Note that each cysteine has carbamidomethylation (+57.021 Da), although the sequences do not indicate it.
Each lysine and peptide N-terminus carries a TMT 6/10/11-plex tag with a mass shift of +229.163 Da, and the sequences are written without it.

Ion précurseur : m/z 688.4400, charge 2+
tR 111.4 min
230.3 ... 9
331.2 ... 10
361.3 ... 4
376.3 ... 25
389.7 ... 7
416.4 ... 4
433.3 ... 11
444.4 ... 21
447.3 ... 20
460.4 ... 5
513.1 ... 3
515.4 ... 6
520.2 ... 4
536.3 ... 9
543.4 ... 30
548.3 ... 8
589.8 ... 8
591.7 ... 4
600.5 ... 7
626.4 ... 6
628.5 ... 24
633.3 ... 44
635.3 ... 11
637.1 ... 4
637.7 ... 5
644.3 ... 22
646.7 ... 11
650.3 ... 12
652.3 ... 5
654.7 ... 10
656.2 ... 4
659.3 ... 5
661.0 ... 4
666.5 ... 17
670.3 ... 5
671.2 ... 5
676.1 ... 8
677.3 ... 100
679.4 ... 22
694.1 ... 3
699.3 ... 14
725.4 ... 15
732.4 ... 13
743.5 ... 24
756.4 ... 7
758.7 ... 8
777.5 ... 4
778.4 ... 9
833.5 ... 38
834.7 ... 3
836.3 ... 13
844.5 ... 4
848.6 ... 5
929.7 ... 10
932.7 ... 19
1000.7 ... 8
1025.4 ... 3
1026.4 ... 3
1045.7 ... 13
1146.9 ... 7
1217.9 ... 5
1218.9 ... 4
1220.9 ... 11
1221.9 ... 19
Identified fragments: 331.2 (b1), 376.3 (y1), 416.4 (a2), 444.4 (b2), 447.3 (y2), 515.4 (a3), 543.4 (b3), 626.4 (b4-H2O), 633.3 (y3), 644.3 (b4), 679.4 (precursor-H2O^2+), 725.4 (b5-H2O), 732.4 (y4), 743.5 (b5), 833.5 (y5), 834.7 (y5 iso1), 929.7 (b6), 932.7 (y6), 1000.7 (b7), 1045.7 (y7)
Possible sequences:
- TLVTVWAK - very strong
Molecular formula: C60[13C]8H112N12[15N]2O15; Monoisotopic mass: 1374.8641 Da; Precursor mass error: +1.0 ppm; Bonds covered: 7 of 7; Protein: 60S ribosomal protein L3 (PAPYR_9099, A0ABQ8UBZ4); Residues: 99-106; Species: Paratrimastix pyriformis; Measured neutral mass: 1374.865 Da

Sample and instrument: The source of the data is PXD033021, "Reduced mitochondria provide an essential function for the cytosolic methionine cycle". The sample was taken from Paratrimastix pyriformis. Conditions of this sample: material: cells; tmt channels: differential centrifugation subcellular fractions (LOPIT). Proteins were digested with trypsin. Recorded with CID fragmentation (instrument: Orbitrap Fusion). The fragment scans are low resolution (about ±0.5 m/z).